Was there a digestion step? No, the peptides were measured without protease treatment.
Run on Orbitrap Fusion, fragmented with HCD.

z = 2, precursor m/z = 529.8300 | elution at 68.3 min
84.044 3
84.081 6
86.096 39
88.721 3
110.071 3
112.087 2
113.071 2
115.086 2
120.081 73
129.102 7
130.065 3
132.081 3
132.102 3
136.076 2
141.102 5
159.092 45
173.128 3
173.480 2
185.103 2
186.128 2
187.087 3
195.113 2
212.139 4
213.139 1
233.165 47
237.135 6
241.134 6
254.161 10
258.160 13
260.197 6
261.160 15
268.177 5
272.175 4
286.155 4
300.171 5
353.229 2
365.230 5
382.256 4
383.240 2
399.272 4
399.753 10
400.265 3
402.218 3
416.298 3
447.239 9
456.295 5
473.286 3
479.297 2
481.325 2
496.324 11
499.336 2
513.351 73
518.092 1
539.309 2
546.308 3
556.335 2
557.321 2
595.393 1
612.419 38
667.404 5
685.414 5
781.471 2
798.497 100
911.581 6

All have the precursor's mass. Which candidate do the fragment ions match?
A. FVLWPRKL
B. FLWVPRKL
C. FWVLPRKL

Choice B (FLWVPRKL). Ion types: b and y; matched: 7 for A, 12 for B and 7 for C.

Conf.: near certain, 99%
Labelled peaks:
K-NH3 immonium: 84.08
L/I immonium: 86.10
R-NH3 immonium: 112.09
F immonium: 120.08
y(1): 132.10
W immonium: 159.09
a(2): 233.17
internal PR: 254.16
internal WV-CO: 258.16
y(2): 260.20
b(2): 261.16
internal LW-CO: 272.18
internal WV: 286.16
internal LW: 300.17
internal VPR: 353.23
internal PRK: 382.26
y(3)-NH3: 399.27
y(6)(2+): 399.75
y(3): 416.30
b(3): 447.24
y(7)(2+): 456.30
internal VPRK: 481.33
y(4)-NH3: 496.32
y(4): 513.35
internal WVPR: 539.31
b(4): 546.31
y(5)-NH3: 595.39
y(5): 612.42
y(6)-NH3: 781.47
y(6): 798.50
y(7): 911.58